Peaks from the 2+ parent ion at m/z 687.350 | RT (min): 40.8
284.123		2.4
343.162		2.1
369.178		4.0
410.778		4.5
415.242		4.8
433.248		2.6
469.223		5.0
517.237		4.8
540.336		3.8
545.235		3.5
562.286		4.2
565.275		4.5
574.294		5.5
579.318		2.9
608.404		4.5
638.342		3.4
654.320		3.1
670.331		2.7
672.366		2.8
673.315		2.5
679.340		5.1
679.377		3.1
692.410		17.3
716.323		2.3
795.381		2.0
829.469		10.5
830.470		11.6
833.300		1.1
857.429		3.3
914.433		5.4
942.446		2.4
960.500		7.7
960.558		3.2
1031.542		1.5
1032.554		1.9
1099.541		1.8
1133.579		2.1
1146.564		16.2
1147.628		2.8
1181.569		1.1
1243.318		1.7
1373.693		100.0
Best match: NIDAMHLFGVTR
Match confidence: very high
Could also be: none
Modifications: none; Elemental formula: C60H96N18O17S; Intensity explained: 64%; Bond coverage: 7 of 11; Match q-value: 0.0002; Measured neutral mass: 1372.685 Da; Peptide ends: one end was not made by the enzyme; Order not shown by the fragments: N1-I2, G9-R12
Matched peaks: 1373.69 [precursor], 692.41 [y6], 1146.56 [y10], 829.47 [y7], 960.50 [y8], 415.24 [y7++], 565.28 [y10-NH3++], 545.24 [b5], 579.32 [y5], 942.45 [b8], 343.16 [b3], 795.38 [b7], 1032.55 [y9 13C], 1031.54 [y9], 1181.57 [b11-H2O]

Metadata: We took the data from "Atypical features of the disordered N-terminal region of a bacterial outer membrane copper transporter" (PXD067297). Source species: Caulobacter vibrioides NA1000. The sample: strain: NA1000; medium: PYE. Digestion enzyme: trypsin. Tandem mass spectra were obtained on timsTOF Pro.